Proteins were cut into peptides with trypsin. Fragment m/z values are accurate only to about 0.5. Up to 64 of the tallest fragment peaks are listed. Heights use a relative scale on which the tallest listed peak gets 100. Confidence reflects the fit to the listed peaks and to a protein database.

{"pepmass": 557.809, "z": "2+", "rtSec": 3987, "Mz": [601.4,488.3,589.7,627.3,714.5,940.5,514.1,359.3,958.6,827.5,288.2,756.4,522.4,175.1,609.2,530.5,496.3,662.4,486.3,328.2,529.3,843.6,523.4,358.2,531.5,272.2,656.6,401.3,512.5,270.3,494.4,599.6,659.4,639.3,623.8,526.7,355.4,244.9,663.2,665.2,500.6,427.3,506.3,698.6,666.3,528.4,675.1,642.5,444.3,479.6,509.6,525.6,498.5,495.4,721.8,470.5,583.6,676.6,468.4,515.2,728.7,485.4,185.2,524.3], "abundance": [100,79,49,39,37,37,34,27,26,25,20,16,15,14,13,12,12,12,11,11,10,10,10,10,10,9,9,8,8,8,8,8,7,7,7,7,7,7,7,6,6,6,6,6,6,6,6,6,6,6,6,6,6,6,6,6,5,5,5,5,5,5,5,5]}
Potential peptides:
  ISSLEAEIPR (0.98)
Theoretical neutral mass: 1113.6030 Da; Backbone bonds with an ion: 6 of 9; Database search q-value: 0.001; Protein match: Platelet-derived growth factor subunit A (Pdgfa, A0ABK0LYF3); Residues: 64-73; Measured neutral mass: 1113.603 Da; Order not fixed by the main ion series: I1-S3, E7-I8
Peaks accounted for: b6 (601.4); y6 (714.5); b9 (940.5); y4 (514.1); y7 (827.5); b3 (288.2); y1 (175.1); b5 (530.5); y4-18 (496.3); b8 (843.6); y2 (272.2); b4 (401.3); b3-18 (270.3); y4 iso1 (515.2)